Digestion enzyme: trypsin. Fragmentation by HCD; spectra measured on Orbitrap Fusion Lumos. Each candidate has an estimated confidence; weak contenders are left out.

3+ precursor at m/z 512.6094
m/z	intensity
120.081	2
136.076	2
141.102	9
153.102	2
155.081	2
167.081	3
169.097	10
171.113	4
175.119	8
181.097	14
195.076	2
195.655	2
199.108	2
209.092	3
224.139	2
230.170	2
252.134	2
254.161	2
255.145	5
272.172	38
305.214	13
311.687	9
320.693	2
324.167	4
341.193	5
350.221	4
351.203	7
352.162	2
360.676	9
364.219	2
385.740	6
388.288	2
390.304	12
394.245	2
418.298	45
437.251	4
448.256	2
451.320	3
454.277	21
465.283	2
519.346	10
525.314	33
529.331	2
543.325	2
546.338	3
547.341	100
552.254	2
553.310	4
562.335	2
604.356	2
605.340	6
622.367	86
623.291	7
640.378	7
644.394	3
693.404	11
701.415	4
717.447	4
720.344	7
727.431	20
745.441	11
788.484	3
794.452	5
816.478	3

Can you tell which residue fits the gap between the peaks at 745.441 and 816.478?
Taking the difference yields 71.037, in agreement with alanine (A), residue mass 71.037.

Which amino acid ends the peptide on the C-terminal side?
Arginine, R.

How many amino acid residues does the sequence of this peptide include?
Length: 11 residues.

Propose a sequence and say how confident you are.
(+304.21)-LEPTAPALS(+79.97)PR
Match confidence: 99%

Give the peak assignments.
y1 (175.12), y2 (272.17), y4 (552.25), y5 (623.29), y6 (720.34), y6^2 (360.68), b1 (418.30), b2 (547.34), b3 (644.39), b4 (745.44), b5 (816.48), y2-H2O (254.16), y2-NH3 (255.15), y3-H3PO4 (341.19), y4-H3PO4 (454.28), y5-H3PO4 (525.31), y6-H3PO4 (622.37), y6-H3PO4^2 (311.69), y6-NH3^2 (352.16), y7-H3PO4 (693.40), y8-H3PO4 (794.45), b2-H2O (529.33), b4-H2O (727.43), a1 (390.30), a2 (519.35), a4 (717.45), a5 (788.48), AP-CO internal (141.10), AP internal (169.10), PT-CO internal (171.11), PT-H2O internal (181.10), PT internal (199.11), whole tag (305.21)

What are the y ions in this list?
y1, y2, y4, y5 and y6.

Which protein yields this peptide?
LIM domain-containing protein ajuba (AJUBA, Q96IF1), residues 111 to 121.